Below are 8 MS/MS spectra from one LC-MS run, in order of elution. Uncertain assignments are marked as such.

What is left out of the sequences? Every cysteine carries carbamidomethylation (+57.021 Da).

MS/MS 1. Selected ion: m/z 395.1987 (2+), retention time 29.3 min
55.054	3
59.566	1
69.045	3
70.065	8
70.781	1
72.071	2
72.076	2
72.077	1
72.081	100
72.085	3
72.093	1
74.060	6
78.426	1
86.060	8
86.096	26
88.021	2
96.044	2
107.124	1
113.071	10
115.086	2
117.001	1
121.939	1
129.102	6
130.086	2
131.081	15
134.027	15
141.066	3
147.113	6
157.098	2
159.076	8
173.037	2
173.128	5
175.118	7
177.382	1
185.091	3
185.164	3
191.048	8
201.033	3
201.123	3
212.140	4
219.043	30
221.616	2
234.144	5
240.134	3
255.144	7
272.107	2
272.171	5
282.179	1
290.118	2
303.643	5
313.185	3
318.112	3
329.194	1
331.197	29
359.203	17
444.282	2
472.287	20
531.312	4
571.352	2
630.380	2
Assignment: (+42.01)-MGSLSPR
Match probability: 0.55
Other candidates: anything else (prob. 0.45)
Annotation:
70.065,P immonium
86.096,L/I immonium
175.118,y1
255.144,y2-NH3
272.171,y2
290.118,a3
318.112,b3
359.203,y3
472.287,y4
Likely also present: GTVSLPSK, 2+, precursor 394.73. Ions: y1 147.113, b2 159.076, y2 234.144, y3 331.197, y4 444.282, y5 531.312, y6 630.380

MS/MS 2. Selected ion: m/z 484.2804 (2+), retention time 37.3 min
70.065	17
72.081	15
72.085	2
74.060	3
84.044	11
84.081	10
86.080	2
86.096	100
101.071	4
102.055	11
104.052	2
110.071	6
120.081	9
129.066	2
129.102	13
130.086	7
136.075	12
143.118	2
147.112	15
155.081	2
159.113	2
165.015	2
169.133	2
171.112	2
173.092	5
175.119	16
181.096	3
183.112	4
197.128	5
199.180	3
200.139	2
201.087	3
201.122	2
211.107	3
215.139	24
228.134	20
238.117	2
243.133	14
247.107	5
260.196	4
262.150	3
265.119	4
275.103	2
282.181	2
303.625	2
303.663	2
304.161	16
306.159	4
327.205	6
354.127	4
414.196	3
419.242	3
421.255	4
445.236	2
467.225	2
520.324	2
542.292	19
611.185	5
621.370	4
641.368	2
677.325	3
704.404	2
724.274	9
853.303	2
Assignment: LNVVPPSNK
Match probability: 0.70
Other candidates: anything else (prob. 0.30)
Annotation:
70.065,P immonium
72.081,V immonium
84.081,K-NH3 immonium
86.096,L/I immonium
129.102,y1-H2O
130.086,y1-NH3
147.112,y1
169.133,VP-CO internal
197.128,VP internal
200.139,a2
211.107,b2-NH3
228.134,b2
327.205,b3
445.236,y4
542.292,y5
641.368,y6

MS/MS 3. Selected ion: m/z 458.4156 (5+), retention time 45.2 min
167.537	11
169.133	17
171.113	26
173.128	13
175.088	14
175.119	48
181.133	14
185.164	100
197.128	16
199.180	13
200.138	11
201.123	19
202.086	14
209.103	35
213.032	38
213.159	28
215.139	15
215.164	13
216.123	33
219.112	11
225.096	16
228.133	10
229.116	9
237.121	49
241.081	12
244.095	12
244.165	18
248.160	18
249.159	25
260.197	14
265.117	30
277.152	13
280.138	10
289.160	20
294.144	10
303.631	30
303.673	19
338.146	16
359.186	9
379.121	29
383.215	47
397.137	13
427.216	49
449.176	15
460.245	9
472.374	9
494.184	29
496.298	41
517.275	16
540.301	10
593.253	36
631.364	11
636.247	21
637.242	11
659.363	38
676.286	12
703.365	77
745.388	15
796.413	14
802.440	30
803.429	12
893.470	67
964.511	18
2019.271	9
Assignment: unidentified

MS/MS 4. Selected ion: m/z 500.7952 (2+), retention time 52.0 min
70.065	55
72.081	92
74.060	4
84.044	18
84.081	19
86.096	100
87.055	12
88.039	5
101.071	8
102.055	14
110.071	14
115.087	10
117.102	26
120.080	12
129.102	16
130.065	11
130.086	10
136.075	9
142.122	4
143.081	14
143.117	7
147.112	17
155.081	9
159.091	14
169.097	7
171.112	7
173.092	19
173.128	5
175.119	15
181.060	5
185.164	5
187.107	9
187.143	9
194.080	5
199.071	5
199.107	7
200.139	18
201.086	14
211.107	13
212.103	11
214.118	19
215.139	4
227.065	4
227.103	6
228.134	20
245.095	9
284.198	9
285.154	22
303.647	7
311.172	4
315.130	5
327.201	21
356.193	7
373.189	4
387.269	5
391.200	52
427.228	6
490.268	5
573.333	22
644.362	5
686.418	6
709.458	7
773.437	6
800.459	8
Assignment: VQGLLVPM(+15.99)K
Match probability: 0.35
Other candidates: TVRQEVLR (prob. 0.30); anything else (prob. 0.35)
Annotation for the first candidate:
70.065,P immonium
72.081,V immonium
84.044,Q-NH3 immonium
84.081,K-NH3 immonium
86.096,L/I immonium
101.071,Q immonium
129.102,y1-H2O
130.086,y1-NH3
143.117,GL-CO internal
147.112,y1
171.112,GL internal
200.139,a2
211.107,b2-NH3
228.134,b2
245.095,PM(+15.99) internal
284.198,GLL internal
285.154,b3
327.201,y3-CH4SO
373.189,y3-H2O
391.200,y3
490.268,y4
709.458,y7-CH4SO

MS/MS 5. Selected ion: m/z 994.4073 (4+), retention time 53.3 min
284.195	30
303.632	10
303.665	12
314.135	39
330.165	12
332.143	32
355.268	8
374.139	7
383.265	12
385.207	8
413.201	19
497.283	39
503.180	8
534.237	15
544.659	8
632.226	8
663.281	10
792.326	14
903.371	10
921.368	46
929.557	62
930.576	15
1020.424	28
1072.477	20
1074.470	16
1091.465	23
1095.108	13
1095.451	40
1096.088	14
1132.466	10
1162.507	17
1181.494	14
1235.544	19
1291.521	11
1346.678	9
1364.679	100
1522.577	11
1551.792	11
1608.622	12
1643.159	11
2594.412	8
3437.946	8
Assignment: unknown

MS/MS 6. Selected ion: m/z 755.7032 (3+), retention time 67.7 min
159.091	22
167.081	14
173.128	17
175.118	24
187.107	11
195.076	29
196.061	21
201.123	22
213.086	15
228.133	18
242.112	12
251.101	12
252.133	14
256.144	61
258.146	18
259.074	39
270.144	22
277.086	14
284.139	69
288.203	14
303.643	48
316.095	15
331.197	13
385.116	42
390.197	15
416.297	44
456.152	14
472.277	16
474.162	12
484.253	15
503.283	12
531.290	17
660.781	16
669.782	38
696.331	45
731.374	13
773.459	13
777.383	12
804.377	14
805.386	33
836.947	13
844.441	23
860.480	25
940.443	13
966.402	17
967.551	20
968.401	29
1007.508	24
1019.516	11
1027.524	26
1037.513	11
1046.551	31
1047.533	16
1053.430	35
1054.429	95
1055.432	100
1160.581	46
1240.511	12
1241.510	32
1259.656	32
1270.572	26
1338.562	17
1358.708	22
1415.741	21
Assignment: EM(+15.99)GSATSVAGVVNGESLEDIRK
Match probability: 0.90
Annotation:
213.086,b2-CH4SO
228.133,VAG internal
258.146,SVA internal
259.074,b2-H2O
277.086,b2
316.095,b3-H2O
416.297,y3
474.162,b5-H2O
773.459,y6
836.947,y16^2
860.480,y7
1046.551,y9
1160.581,y10
1259.656,y11
1358.708,y12
1415.741,y13

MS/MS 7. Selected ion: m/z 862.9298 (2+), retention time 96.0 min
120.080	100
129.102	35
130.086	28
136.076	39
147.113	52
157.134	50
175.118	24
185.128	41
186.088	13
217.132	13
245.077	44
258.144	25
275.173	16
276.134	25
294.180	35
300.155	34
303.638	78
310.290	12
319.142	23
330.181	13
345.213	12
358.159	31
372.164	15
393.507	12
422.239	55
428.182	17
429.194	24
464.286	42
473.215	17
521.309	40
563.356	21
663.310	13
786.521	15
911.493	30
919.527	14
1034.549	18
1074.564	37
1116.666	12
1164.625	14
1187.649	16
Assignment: unidentified

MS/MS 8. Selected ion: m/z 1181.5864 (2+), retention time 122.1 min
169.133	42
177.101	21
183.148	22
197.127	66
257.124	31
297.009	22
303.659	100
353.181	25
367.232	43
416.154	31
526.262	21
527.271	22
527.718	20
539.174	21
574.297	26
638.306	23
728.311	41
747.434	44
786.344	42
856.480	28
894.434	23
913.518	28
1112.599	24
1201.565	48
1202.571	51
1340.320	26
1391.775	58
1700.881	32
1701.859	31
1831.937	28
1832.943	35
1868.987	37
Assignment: no reliable match

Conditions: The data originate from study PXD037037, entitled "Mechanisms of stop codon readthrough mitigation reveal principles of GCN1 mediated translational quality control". The study covers Caenorhabditis elegans and Homo sapiens. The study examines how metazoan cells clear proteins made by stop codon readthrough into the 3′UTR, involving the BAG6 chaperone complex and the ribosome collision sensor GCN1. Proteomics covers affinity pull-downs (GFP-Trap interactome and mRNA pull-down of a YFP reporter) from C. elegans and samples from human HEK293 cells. Enzymatic digestion was performed using trypsin. Data were collected with HCD fragmentation on Q Exactive HF.